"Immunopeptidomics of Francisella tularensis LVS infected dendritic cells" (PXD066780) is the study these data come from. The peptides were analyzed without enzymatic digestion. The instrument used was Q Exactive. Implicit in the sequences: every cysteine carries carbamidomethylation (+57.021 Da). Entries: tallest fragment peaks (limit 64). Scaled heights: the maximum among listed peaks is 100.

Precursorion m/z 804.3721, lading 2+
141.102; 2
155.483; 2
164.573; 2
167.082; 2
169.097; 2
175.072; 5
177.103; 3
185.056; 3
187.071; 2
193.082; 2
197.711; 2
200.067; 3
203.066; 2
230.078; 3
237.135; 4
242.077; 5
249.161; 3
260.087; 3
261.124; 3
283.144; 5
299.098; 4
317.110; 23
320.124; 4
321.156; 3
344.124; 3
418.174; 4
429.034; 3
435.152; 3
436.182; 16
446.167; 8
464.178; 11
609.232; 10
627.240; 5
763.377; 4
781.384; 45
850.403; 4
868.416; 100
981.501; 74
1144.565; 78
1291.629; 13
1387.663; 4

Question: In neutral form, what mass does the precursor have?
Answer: Applying (m/z − 1.00728) × 2 yields 1606.730 Da.

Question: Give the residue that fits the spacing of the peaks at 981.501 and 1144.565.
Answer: The difference is 163.064, which corresponds to tyrosine (Y), residue mass 163.063.

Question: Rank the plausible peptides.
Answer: DSGGFYISPRSTFSS
ID confidence: 0.99

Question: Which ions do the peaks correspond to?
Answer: 868.416: y8; 1144.565: y10; 981.501: y9; 781.384: y7; 317.110: b4; 436.182: a5; 1291.629: y11; 464.178: b5; 609.232: b6-H2O; 446.167: b5-H2O; 175.072: a2; 627.240: b6; 242.077: b3-H2O; 763.377: y7-H2O; 299.098: b4-H2O; 850.403: y8-H2O; 1387.663: y13-H2O; 260.087: b3; 185.056: b2-H2O; 193.082: y2; 203.066: b2